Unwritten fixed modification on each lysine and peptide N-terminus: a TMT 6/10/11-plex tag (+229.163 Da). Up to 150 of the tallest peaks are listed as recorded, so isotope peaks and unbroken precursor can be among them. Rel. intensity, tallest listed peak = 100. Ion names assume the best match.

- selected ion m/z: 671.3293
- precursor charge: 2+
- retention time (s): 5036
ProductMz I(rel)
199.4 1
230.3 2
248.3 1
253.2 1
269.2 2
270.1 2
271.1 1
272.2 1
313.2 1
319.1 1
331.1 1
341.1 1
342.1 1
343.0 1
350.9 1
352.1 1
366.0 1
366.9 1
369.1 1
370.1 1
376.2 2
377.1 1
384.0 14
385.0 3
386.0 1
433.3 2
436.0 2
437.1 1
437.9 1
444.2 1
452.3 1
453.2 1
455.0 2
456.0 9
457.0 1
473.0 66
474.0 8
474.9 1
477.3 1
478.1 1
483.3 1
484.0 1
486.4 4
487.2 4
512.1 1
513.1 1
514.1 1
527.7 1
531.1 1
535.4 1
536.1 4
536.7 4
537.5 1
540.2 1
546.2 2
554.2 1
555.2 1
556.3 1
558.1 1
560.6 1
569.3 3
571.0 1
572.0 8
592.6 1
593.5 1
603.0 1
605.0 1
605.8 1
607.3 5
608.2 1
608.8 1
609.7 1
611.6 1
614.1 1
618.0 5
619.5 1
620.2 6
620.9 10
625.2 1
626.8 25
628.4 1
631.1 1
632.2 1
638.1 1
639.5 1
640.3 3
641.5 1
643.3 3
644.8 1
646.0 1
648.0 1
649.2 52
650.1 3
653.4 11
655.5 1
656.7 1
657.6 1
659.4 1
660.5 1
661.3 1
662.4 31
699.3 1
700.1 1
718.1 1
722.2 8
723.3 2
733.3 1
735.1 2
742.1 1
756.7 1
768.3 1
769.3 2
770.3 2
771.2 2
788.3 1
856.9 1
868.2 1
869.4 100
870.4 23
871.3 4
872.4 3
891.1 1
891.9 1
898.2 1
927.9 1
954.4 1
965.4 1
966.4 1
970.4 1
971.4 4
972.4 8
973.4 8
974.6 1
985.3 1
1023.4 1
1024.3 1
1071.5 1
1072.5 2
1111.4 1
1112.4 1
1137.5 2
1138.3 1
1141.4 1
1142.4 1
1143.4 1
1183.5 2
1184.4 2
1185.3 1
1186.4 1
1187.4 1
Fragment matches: b5+ at 869.4; y5+ at 473.0; p-H2O++ at 662.4; b5+ iso1 at 870.4; y5-NH3+ at 456.0; b4+ at 722.2; y5+ iso1 at 474.0; y6+ at 620.2; b3+ at 607.3; y7+ at 735.1; y5-H2O+ at 455.0; b4+ iso1 at 723.3; y5-NH3+ iso1 at 457.0; b3+ iso1 at 608.2
Best hit: TLYDFPGNDA, 0.99
Modifications: only the fixed ones | Mass error: -0.8 ppm | Explained intensity: 48% | From protein: Crk-like protein (CRKL, P46109) | Location: 130-139 | Observed mass: 1340.644 Da | Cleavage: one end was not made by the enzyme | Order not fixed by the main ion series: T1-Y3, P6-A10

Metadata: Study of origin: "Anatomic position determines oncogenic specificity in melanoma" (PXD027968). Origin (species): Homo sapiens. The sample: strain: WM3918; material: melanoma cells; genotype: CRKL overexpression; extract: anti-V5 immunoprecipitation; multiplexed groups: V5-tagged CRKL bait (6 replicates) and untagged CRKL control (5 replicates). The digest was prepared with trypsin. Mass spectrometer Orbitrap Fusion Lumos, fragmentation CID. The fragment scans are low resolution (about ±0.5 m/z).